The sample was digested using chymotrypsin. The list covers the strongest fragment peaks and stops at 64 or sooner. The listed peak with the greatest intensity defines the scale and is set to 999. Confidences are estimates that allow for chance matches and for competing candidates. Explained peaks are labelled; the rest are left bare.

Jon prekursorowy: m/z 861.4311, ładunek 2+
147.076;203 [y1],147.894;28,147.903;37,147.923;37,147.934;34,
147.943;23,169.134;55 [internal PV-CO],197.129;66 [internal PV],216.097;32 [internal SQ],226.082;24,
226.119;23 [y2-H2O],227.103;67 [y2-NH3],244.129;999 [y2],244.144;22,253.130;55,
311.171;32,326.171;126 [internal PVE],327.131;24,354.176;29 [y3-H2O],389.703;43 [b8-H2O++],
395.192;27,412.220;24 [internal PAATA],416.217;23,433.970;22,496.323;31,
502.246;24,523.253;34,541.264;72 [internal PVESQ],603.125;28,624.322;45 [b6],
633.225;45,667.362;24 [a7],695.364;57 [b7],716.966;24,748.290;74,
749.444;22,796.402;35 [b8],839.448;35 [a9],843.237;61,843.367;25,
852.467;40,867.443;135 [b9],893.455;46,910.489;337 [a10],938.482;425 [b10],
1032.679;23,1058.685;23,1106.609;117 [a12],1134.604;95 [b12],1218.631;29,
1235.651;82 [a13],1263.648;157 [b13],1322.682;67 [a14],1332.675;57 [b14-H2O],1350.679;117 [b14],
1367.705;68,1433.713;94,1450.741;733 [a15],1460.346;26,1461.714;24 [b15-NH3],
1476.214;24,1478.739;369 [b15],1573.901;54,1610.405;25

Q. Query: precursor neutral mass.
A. 1720.848 Da = 2 × (m/z − 1.00728).

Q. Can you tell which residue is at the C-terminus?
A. Glutamine (Q).

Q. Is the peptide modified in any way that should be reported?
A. Modifications to report: none.

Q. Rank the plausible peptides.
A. RQNGPAATAAPVESQPQ
Confidence: 0.99
Not ruled out: none found